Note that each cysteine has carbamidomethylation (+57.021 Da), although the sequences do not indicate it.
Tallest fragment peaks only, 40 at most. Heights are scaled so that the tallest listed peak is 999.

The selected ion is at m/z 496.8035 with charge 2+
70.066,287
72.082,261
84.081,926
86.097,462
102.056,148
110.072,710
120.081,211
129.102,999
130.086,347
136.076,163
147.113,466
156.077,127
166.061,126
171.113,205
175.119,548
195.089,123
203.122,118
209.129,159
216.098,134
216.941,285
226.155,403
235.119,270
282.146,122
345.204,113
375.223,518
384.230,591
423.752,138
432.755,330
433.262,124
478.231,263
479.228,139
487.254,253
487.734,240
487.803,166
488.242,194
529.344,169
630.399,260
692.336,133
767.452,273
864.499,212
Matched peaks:
immonium P	70.066
immonium K-17	84.081
immonium L/I	86.097
immonium H	110.072
y1	175.119
b2-17	209.129
b2	226.155
int PH	235.119
b3-18	345.204
y6-18(2+)	375.223
y6(2+)	384.230
y7-18(2+)	423.752
y7(2+)	432.755
prec-18(2+)	487.803
y4	529.344
y5	630.399
y6	767.452
y7	864.499
ID: KPHTLLQR, probability 99%
Chemical formula: C44H77N15O11; Error: -0.3 ppm; Matched intensity: 56%; Source protein: GMP synthase [glutamine-hydrolyzing] (Gmps, Q3THK7); Protein positions: 478-485

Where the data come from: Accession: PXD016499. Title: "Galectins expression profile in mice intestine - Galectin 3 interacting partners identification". Taxonomy: Mus musculus. Conditions of this sample: strain: C57BL/6; material: jejunum enterocytes. The protease used was trypsin. Fragmentation: HCD.